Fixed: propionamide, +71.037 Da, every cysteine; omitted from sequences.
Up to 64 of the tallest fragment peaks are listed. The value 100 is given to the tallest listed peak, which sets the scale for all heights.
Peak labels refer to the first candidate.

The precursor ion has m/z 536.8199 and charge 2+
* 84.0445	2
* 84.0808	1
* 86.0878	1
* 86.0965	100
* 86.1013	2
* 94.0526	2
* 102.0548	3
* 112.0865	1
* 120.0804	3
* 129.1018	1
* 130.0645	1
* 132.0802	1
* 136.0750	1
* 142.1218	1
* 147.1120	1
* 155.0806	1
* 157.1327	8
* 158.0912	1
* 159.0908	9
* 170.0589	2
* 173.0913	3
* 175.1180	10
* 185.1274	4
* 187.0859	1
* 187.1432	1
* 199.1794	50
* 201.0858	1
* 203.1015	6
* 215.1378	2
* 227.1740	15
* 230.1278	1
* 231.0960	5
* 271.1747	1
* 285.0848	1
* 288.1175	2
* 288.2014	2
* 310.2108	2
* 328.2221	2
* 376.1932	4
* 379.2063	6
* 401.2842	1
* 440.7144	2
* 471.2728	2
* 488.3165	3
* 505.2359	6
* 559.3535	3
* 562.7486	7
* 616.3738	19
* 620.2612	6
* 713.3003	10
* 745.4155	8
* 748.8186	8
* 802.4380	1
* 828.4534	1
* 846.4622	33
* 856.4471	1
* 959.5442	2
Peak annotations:
Imm-E-H2O 84.0445
Imm-L/I 86.0965
Imm-E 102.0548
Imm-R-NH3 112.0865
y1-NH3 158.0912
y1 175.1180
internal-IT-CO 187.1432
a2 199.1794
internal-TE-CO 203.1015
internal-IT 215.1378
b2 227.1740
internal-TE 231.0960
y2-NH3 271.1747
internal-TEG 288.1175
y2 288.2014
b3-H2O 310.2108
b3 328.2221
y3 401.2842
y9-H2O^2+ 471.2728
y4 488.3165
y5 559.3535
y6 616.3738
y7 745.4155
y8-H2O 828.4534
y8 846.4622
y9 959.5442
Proposed sequence: IITEGASILR
Confidence: firm
Chemical formula: C47H85N13O15
Precursor mass error: -3.3 ppm
Backbone bonds with an ion: 9 of 9
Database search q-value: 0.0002
Protein: Protein phosphatase 3 catalytic subunit alpha (PPP3CA, Q08209)
Residues: 64-73
Neutral mass: 1071.625 Da
Order not fixed by the main ion series: none

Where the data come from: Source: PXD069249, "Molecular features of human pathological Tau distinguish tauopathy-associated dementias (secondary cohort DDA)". The sample under study is from Homo sapiens. The sample: material: brain tissue, Brodmann area 39; extract: sarkosyl-insoluble fraction; clinical group: corticobasal degeneration. The digesting enzyme was trypsin. Acquired on Q Exactive HF with HCD.